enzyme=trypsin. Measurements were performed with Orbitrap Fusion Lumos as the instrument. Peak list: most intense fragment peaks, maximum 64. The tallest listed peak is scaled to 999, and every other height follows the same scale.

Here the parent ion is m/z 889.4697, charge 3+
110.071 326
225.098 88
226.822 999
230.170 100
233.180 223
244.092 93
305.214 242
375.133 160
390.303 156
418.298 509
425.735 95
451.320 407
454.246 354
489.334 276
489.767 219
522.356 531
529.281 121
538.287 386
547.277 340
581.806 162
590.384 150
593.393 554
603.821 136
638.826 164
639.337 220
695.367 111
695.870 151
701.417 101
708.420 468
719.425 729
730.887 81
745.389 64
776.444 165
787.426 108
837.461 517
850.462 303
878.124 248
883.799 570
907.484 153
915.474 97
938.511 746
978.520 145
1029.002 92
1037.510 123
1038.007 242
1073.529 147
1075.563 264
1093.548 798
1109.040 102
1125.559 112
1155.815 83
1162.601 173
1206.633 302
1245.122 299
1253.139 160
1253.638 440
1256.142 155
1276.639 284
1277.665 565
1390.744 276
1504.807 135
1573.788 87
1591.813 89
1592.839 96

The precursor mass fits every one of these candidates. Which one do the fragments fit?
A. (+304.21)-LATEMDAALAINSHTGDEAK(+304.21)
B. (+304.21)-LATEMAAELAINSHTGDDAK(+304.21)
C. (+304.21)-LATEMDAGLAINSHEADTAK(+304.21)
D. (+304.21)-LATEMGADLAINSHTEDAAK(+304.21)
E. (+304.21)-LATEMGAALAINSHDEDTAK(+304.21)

D. Matched b and y ions per candidate: 7 for A, 7 for B, 23 for C, 30 for D and 9 for E.

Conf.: very high
Fragment assignments:
- 110.071: immonium H
- 225.098: internal-SH
- 244.092: internal-GAD
- 305.214: tag ion
- 375.133: internal-MGAD
- 390.303: a1+
- 418.298: b1+
- 451.320: y1+
- 489.334: b2+
- 522.356: y2+
- 529.281: y7-H2O++
- 538.287: y7++
- 581.806: y8++
- 590.384: b3+
- 593.393: y3+
- 638.826: y9++
- 695.367: y10++
- 695.870: y10++ 13C
- 701.417: b4-H2O+
- 708.420: y4+
- 719.425: b4+
- 730.887: y11++
- 787.426: y12++
- 837.461: y5+
- 850.462: b5+
- 883.799: prec-NH3+++
- 907.484: b6+
- 915.474: b15++
- 938.511: y6+
- 978.520: b7+
- 1029.002: b17-NH3++
- 1037.510: b17++
- 1038.007: b17++ 13C
- 1075.563: y7+
- 1093.548: b8+
- 1162.601: y8+
- 1206.633: b9+
- 1276.639: y9+
- 1277.665: b10+
- 1390.744: b11+
- 1504.807: b12+
- 1591.813: b13+